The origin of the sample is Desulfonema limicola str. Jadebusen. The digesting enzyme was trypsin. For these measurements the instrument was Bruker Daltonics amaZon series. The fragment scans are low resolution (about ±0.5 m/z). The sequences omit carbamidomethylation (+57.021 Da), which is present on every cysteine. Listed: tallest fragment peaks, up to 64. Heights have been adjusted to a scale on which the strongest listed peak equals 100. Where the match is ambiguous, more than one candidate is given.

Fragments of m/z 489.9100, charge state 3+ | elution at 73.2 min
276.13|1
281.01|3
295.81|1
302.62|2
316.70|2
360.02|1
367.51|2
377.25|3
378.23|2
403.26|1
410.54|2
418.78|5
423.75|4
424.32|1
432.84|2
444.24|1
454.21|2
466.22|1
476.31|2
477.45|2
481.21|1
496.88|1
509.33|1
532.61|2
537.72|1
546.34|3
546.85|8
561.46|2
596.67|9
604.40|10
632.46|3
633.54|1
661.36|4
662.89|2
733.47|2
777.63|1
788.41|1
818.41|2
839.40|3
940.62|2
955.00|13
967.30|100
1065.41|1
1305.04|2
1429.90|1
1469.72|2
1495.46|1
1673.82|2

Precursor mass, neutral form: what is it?
1466.708 Da, obtained as 3 × (m/z − 1.00728).

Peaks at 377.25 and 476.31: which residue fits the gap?
The spacing comes out at 99.06. That corresponds to valine (V), residue mass 99.07.

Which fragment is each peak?
y3 = 377.25 | y4 = 476.31 | y5 = 604.40 | y5++ = 302.62 | y7++ = 418.78 | b6 = 632.46 | b7 = 733.47 | b7++ = 367.51 | b8++ = 432.84 | b10++ = 546.34 | b11++ = 596.67 | b8-H2O++ = 423.75 | b6 M+1 = 633.54

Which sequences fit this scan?
KGEVFATMQVTEK - very high, 99%

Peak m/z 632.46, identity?
What appears at m/z 632.46 is b6, namely the first 6 residues (KGEVFA), charge 1+.

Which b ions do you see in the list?
b6, b7, b8, b10 and b11.

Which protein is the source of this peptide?
sulfate adenylyltransferase (sat, A0A975BEK4), residues 105 to 117.